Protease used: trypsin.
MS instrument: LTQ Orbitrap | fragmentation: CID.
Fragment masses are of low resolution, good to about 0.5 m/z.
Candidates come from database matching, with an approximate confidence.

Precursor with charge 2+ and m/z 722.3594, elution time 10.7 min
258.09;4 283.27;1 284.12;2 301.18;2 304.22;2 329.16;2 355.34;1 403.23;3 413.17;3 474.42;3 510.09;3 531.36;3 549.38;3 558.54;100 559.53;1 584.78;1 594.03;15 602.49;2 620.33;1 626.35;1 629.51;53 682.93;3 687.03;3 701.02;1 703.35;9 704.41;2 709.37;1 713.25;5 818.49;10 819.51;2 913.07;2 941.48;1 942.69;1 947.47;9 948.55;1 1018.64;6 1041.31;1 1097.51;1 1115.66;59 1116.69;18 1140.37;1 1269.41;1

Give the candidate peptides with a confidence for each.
{"ADAAPAEDTAKVER": "99%"}

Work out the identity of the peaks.
y10++ 558.54
y10 1115.66
y12++ 629.51
y10 isotope 1116.69
y11++ 594.03
y7 818.49
y8 947.47
y6 703.35
y9 1018.64
b3 258.09
y10-H2O++ 549.38
y4 531.36
y9++ 510.09
y3 403.23
y8++ 474.42
y13++ 687.03
y5 602.49
y6 isotope 704.41
y2 304.22
y7 isotope 819.51
b7 626.35
y8 isotope 948.55